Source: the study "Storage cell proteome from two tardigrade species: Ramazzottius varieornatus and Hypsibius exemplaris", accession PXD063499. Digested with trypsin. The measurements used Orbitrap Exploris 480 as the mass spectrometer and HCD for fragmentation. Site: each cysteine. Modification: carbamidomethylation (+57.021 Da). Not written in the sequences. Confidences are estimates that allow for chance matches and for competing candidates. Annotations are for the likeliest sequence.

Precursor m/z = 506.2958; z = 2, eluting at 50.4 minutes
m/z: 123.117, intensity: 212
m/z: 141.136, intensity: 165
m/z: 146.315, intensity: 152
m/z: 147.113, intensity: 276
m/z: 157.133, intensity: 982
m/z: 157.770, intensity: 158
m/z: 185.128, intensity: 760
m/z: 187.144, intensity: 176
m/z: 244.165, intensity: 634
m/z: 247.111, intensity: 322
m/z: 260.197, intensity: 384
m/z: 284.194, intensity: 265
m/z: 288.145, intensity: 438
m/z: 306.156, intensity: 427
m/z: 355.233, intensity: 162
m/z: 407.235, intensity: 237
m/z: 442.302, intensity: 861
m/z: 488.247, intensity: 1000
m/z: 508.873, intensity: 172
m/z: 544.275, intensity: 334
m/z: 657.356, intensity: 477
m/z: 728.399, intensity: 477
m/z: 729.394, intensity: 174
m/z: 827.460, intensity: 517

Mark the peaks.
147.113 y1, 157.133 a2, 185.128 b2, 244.165 y2, 284.194 b3, 355.233 b4, 544.275 y5, 657.356 y6, 728.399 y7, 827.460 y8

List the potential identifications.
AIVALANDPK
Certainty: confident
Lower-ranked matches: nothing close